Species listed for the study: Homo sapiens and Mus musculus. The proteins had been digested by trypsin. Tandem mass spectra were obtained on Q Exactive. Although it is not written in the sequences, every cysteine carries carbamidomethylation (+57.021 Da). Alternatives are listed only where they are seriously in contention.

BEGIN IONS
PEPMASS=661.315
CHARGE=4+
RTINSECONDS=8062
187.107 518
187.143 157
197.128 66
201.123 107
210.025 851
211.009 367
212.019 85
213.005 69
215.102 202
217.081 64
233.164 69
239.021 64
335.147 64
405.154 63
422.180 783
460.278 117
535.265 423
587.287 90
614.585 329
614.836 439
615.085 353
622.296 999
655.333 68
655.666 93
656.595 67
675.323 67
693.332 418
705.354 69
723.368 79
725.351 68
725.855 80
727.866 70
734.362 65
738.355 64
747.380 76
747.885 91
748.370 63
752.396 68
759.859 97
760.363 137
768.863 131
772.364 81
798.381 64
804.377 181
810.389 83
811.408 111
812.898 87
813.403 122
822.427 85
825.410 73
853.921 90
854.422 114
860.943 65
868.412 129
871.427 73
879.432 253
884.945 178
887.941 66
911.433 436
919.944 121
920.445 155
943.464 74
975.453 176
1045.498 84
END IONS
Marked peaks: 335.147 -> y2 +CR, 422.180 -> y3 +S, 535.265 -> y4 +I, 622.296 -> y5 +S, 693.332 -> y6 +A, 215.102 -> b2 +DV, 405.154 -> y3-NH3, 675.323 -> y6-H2O, 187.107 -> a2
Peptide call: DVLM(ox)TQTPLSLPVSLGDQASISCR and a calcium ion in place of two protons (+37.947 Da), position not fixed by the fragments
Probability: 40%
Competing matches: other [60%]